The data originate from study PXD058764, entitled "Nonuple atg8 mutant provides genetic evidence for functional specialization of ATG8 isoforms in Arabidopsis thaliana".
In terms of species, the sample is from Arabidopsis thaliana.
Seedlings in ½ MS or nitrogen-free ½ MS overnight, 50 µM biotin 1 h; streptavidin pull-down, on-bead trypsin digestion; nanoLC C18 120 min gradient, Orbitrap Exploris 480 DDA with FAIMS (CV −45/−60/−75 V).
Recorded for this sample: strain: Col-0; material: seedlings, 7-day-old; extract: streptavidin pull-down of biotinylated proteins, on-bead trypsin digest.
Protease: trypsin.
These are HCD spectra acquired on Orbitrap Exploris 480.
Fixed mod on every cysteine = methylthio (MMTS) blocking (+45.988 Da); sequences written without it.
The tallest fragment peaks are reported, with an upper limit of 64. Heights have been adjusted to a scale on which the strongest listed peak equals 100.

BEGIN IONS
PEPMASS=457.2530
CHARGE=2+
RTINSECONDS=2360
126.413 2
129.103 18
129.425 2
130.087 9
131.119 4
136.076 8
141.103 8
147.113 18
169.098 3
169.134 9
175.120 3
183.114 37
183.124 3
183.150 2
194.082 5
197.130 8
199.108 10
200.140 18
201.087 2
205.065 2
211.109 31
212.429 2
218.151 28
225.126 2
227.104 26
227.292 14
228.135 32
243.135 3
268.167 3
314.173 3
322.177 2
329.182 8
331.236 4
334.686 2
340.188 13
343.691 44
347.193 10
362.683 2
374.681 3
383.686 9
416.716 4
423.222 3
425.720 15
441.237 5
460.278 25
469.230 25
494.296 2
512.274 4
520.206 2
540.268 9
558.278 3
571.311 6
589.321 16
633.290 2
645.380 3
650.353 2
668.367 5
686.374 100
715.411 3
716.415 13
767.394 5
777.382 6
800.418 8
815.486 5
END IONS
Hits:
* LNPELEAK - 0.99
PTMs: none
Molecular formula: C40H68N10O14
Theoretical neutral mass: 912.4916 Da
Intensity explained: 70%
Bonds covered: 7 of 7
Measured neutral mass: 912.491 Da
Order not fixed by the main ion series: none
Fragment assignments:
y1	147.113
y2	218.151
y3	347.193
y4	460.278
y5	589.321
y6	686.374
y6^2	343.691
y7	800.418
b2	228.135
b7	767.394
y1-H2O	129.103
y1-NH3	130.087
y3-H2O	329.182
y5-H2O	571.311
y6-H2O	668.367
y6-H2O^2	334.686
b2-NH3	211.109
a2	200.140
internal-PE-CO	199.108
internal-EA	201.087
internal-EL-H2O	225.126
internal-PE	227.104
internal-EL	243.135
internal-LEA	314.173
internal-PEL-H2O	322.177
internal-PEL	340.188
internal-PELE	469.230
internal-PELEA	540.268